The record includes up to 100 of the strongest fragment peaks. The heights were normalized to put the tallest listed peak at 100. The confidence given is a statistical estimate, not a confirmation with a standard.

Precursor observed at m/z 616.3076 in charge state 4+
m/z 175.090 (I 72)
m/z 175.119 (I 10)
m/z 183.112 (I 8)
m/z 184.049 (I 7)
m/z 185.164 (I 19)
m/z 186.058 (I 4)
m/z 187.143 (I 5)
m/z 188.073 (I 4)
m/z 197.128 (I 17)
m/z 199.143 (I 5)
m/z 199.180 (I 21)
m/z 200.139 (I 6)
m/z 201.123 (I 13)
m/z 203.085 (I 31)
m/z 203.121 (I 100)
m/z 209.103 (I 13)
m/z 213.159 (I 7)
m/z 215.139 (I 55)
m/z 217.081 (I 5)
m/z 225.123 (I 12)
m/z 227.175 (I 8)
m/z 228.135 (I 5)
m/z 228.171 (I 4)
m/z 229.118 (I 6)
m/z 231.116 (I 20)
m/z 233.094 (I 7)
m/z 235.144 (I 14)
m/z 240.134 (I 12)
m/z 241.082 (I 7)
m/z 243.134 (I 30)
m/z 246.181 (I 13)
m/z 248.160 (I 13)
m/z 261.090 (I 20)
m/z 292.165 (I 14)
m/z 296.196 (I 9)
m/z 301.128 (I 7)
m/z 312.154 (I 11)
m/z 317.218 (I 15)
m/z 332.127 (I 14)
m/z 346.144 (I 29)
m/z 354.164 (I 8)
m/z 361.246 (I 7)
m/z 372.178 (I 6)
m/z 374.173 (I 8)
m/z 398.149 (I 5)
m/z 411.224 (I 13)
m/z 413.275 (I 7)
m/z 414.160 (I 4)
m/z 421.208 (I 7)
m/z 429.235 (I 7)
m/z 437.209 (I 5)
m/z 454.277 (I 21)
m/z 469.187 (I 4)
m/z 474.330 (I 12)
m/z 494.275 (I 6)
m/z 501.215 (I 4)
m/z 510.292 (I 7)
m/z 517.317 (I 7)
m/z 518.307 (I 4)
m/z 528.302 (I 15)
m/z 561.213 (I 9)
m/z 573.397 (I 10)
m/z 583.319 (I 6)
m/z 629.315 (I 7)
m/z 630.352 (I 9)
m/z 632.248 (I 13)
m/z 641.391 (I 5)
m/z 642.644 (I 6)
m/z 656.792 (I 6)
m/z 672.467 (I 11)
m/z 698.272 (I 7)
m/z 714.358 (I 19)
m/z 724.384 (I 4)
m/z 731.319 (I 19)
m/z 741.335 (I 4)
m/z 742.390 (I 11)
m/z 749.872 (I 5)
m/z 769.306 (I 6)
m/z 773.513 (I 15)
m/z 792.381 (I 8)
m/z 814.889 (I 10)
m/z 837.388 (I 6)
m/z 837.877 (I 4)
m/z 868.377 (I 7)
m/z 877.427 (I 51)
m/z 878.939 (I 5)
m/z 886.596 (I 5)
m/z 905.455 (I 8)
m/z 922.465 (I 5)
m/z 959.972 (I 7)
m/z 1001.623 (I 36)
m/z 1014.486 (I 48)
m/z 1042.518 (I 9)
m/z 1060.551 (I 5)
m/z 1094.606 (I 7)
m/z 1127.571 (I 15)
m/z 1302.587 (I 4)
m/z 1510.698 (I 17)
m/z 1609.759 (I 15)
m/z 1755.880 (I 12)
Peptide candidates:
1. AMEIVYKEEELLHYMEHAVK (0.99)
PTMs: none; Chemical formula: C111H172N26O33S2; Mass error: -0.3 ppm; Bonds covered: 13 of 19; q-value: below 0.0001; Source protein: Carbamoyl phosphate synthase large chain (carB, A0A0B6AD44); Protein positions: 716-735; Taxon: Priestia megaterium; Measured neutral mass: 2461.201 Da; Residues whose order the peaks leave open: A1-M2, I4-V5, K7-E8, E9-L11, V19-K20
Fragment ions:
175.09	a(2)
203.09	b(2)
228.17	y(2)-H2O
246.18	y(2)
292.17	y(5)²⁺
317.22	y(3)
332.13	b(3)
354.16	EEL-H2O internal
372.18	EEL internal
374.17	MEI internal
398.15	MEH internal
421.21	YKE internal
454.28	y(4)
469.19	MEHA internal
561.21	HYME internal
583.32	y(5)
714.36	y(6)
749.87	y(12)²⁺
877.43	y(7)
959.97	y(15)²⁺
1014.49	y(8)
1127.57	y(9)
1609.76	y(13)-H2O
1755.88	y(14)
Likely also present: MVDLTVVILTK (2+, m/z 616.37): b(2) 231.12, y(2) 248.16, b(3) 346.14, y(3) 361.25, y(4) 474.33, y(5) 573.40, y(6) 672.47, y(7) 773.51, y(8) 886.60, y(9) 1001.62

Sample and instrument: Sample species: Priestia megaterium NBRC 15308 = ATCC 14581. Recorded for this sample: strain: NBRC 15308 (ATCC 14581). The protein sample was treated with trypsin for digestion. Analysis was carried out on Q Exactive.